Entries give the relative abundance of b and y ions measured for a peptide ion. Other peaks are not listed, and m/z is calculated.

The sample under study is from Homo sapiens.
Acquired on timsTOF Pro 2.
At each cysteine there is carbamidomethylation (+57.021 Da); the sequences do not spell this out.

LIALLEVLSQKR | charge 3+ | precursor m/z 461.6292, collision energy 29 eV
430.2534 38 y7++
518.3045 50 y4+
631.3886 100 y5+
730.4570 38 y6+
859.4996 53 y7+
972.5837 44 y8+

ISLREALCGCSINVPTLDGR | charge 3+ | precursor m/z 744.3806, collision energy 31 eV
329.6796 34 y6++
347.1674 14 y3+
436.2352 24 y8++
460.2514 14 y4+
470.3085 20 b4+
472.2551 12 b8++
500.7658 4 b9++
561.2991 16 y5+
580.7812 22 b10++
616.3086 18 y11++
624.2972 8 b11++
658.3519 100 y6+
670.3882 17 b6+
680.8392 8 b12++
724.8347 11 y13++
737.8607 7 b13++
757.4203 12 y7+
783.4723 13 b7+
787.3949 30 b14++
871.4632 30 y8+
943.5030 3 b8+
984.5472 10 y9+
1000.5006 17 b18++
1000.5244 3 b9+
1016.0092 14 y18++
1059.5251 3 y19++
1071.5793 12 y10+
1160.5551 13 b10+
1247.5872 10 b11+
1360.6711 3 b12+
1474.7141 11 b13+

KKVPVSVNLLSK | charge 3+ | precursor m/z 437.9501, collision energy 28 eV
227.1628 100 b4++
234.1448 58 y2+
257.1972 32 b2+
337.2158 49 y6++
347.2289 28 y3+
356.2656 36 b3+
426.7687 62 b8++
430.2660 65 y8++
460.3130 41 y4+
552.3868 33 b5+
574.3559 49 y5+
639.4188 62 b6+
673.4243 27 y6+
760.4563 52 y7+

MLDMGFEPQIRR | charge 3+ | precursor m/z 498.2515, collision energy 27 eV
335.2114 53 y5++
360.1588 57 b3+
501.7776 48 y8++
567.2979 100 y9++
624.8113 26 y10++
669.4155 43 y5+
681.3533 33 y11++

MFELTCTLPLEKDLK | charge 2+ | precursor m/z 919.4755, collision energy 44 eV
260.1969 34 y2+
279.1162 51 b2+
375.2238 27 y3+
408.1588 100 b3+
503.3188 70 y4+
521.2429 81 b4+
622.2905 29 b5+
632.3614 51 y5+
842.4982 54 y7+
883.3688 66 b7+
955.5823 50 y8+
1056.6299 14 y9+
1216.6606 59 y10+
1317.7083 70 y11+
1430.7924 32 y12+
1559.8350 46 y13+
1578.7543 12 b13+

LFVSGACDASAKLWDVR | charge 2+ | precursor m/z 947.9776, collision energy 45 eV
274.1874 45 y2+
575.2936 57 y4+
688.3777 100 y5+
735.3494 67 b7+
887.5098 86 y7+
1045.5789 20 y9+
1160.6058 41 y10+
1320.6616 20 b13+
1448.6951 20 y13+

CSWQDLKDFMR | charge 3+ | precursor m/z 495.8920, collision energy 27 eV
306.1594 100 y2+
526.7633 43 y8++
568.2548 36 y4+
619.8030 87 y9++
677.2348 16 b5+
696.3497 41 y5+
809.4338 70 y6+

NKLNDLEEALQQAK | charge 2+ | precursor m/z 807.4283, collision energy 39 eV
218.1499 49 y2+
243.1452 36 b2+
346.2085 16 y3+
356.2292 55 b3+
470.2722 13 b4+
474.2671 13 y4+
585.2991 17 b5+
587.3511 99 y5+
658.3882 96 y6+
698.3832 69 b6+
787.4308 31 y7+
827.4258 16 b7+
916.4734 100 y8+
956.4683 29 b8+
1027.5055 64 b9+
1029.5575 27 y9+
1140.5895 15 b10+
1144.5845 60 y10+
1258.6273 69 y11+
1268.6481 36 b11+
1371.7114 56 y12+

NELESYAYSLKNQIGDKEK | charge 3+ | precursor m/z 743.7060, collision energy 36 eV
244.0928 73 b2+
276.1554 41 y2+
357.1768 69 b3+
404.2504 69 y3+
486.2195 77 b4+
530.2933 30 y9++
573.2515 32 b5+
576.2988 60 y5+
630.3513 63 y11++
689.3828 19 y6+
711.8830 48 y12++
736.3148 15 b6+
747.4016 36 y13++
807.3519 44 b7+
817.4414 56 y7+
828.9332 53 y14++
872.4492 69 y15++
931.4843 19 y8+
936.9705 81 y16++
993.5126 100 y17++
1059.5793 16 y9+
1172.6633 16 y10+
1298.6263 34 b11+
1422.7587 62 y12+
1493.7958 45 y13+
1656.8591 40 y14+

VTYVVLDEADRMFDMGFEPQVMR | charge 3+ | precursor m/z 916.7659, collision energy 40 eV
306.1594 23 y2+
315.6732 100 y5++
364.1867 44 b3+
405.2278 18 y3+
453.7287 28 y7++
463.2551 76 b4+
482.2395 23 y8++
533.2864 9 y4+
562.3235 74 b5+
630.3392 49 y5+
631.3248 24 b11++
675.4076 20 b6+
759.3818 38 y6+
770.3792 44 b13++
822.3782 8 y13++
879.8917 38 y14++
893.4130 37 b15++
906.4502 23 y7+
915.4102 12 y15++
919.4771 20 b8+
921.9237 29 b16++
963.4717 38 y8+
979.9315 25 y16++
1037.4449 38 y17++
1093.9871 55 y18++
1094.5122 19 y9+
1143.5212 67 y19++
1193.0554 18 y20++
1209.5391 18 y10+
1274.5870 9 y21++
1287.5894 8 b22++
1325.1110 21 y22++
1356.6075 21 y11+
1392.6827 18 b12+
1487.6479 19 y12+
1539.7512 8 b13+
1654.7781 19 b14+

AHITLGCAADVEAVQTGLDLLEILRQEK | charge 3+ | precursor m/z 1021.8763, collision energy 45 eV
209.1033 77 b2+
322.1874 70 b3+
404.2140 24 y3+
423.2350 14 b4+
536.3191 62 b5+
571.3506 57 y9++
593.3406 11 b6+
619.7953 29 b12++
655.3139 47 b13++
704.8481 54 b14++
753.3712 12 b7+
764.4407 100 y13++
824.4083 41 b8+
904.4540 46 b18++
1010.4724 45 b10+
1018.5095 35 b20++
1028.6099 13 y8+
1075.0515 43 b21++
1085.0917 41 y19++
1156.1288 86 y21++
1236.1442 47 y22++
1256.7208 36 y10+
1264.6549 87 y23++
1321.1969 41 y24++
1371.7207 46 y25++
1408.6890 23 b14+
1426.8264 11 y12+
1428.2628 61 y26++
1527.8741 11 y13+